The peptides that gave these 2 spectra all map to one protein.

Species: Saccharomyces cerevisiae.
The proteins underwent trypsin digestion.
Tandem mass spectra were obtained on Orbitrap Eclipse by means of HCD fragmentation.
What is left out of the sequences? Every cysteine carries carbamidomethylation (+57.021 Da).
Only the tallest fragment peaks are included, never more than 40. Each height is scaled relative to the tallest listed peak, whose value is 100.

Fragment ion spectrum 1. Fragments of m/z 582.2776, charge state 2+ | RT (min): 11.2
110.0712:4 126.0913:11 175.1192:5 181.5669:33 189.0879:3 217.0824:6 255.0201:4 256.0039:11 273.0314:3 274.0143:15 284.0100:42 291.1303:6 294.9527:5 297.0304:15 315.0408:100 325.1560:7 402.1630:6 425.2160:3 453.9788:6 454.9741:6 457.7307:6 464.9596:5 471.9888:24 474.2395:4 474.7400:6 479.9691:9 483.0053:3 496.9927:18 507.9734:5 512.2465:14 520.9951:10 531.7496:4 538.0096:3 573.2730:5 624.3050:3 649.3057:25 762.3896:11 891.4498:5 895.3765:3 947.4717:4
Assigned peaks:
175.12	y1 +R
425.22	y3 +YS
512.25	y4 +S
649.31	y5 +H
325.16	y5^2
762.39	y6 +I
947.47	y8 +GQ
474.24	y8^2
531.75	y9^2 +D
217.08	b2 +TD
402.16	b4 +GQ
189.09	a2
573.27	precursor-18^2
110.07	imm H
Assignment: TDGQIHSYSR - 99%

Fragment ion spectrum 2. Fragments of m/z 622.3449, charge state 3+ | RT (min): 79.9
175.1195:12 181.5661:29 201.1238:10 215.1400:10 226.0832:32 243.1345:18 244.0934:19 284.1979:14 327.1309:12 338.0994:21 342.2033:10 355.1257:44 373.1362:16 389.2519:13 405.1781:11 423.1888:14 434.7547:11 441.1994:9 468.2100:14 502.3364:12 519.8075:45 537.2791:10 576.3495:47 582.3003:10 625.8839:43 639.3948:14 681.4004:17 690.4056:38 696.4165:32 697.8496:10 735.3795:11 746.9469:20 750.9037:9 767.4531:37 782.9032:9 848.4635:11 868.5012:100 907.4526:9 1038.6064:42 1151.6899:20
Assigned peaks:
175.12	y1 +R
389.25	y3 +LT
502.34	y4 +L
639.39	y5 +H
696.42	y6 +G
767.45	y7 +A
868.50	y8 +T
434.75	y8^2
1038.61	y9 +K(ac)
519.81	y9^2
1151.69	y10 +L
576.35	y10^2
625.88	y11^2 +V
690.41	y12^2 +E
746.95	y13^2 +L
244.09	b2 +EN
373.14	b3 +E
681.40	y12-18^2
226.08	b2-18
355.13	b3-18
468.21	b4-18
215.14	int LT
243.13	int EL
284.20	int LK(ac)
342.20	int LEV
Assignment: ENELEVLK(ac)TAGHLLTR - 99%

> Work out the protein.
Proteasome activator BLM10 (BLM10, P43583).